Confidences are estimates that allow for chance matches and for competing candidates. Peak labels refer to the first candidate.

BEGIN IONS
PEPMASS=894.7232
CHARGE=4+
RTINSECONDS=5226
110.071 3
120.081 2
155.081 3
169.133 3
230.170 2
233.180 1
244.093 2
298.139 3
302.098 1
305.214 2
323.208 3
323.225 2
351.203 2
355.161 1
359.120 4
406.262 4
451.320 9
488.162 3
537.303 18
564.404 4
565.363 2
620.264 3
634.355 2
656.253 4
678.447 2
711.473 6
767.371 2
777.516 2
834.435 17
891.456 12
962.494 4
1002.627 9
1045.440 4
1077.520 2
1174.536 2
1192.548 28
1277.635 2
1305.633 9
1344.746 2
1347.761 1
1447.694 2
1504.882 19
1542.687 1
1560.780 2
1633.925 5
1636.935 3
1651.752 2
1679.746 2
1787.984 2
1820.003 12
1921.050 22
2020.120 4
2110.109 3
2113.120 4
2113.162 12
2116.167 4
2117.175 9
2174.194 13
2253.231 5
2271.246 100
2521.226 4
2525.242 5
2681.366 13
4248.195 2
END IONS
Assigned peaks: 120.081: immonium F, 155.081: int PG, 244.093: int EN, 298.139: int PAE, 302.098: int ADD, 305.214: tag ion, 351.203: int PGPV, 355.161: int PAEG, 359.120: int GADD, 406.262: b1, 451.320: y1, 537.303: b2, 564.404: y2, 634.355: b3, 711.473: y3, 834.435: b5, 891.456: b6, 962.494: b7, 1077.520: b8, 1174.536: b9-H2O, 1192.548: b9, 1277.635: a10, 1305.633: b10, 1504.882: y10, 1633.925: y11, 1820.003: y12, 1921.050: y13, 2020.120: y14, 2117.175: y15, 2174.194: y16, 2253.231: y17-H2O, 2271.246: y17
Top candidate: [TMTpro]-TMPAEGADDIPGPVTWEPRPENSIFLK[TMTpro]
ID confidence: 0.99
Other possibilities: none
Modified residues: a TMTpro tag on the N-terminus and a TMTpro tag on K27; Elemental formula: C149[13C]14H253N35[15N]4O48S; Matched intensity: 75%; From protein: Insulin-like growth factor 1 receptor (Igf1r, P24062)

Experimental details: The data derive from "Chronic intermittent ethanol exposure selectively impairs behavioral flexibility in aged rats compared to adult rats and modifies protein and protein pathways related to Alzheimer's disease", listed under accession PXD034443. Derived from Rattus norvegicus. The sample: material: hippocampus; time: aged (70 weeks old at start); tmt mix: ethanol gavage and water gavage rats; fraction: 1. Proteins were subjected to digestion with trypsin. Acquisition was done on Q Exactive HF.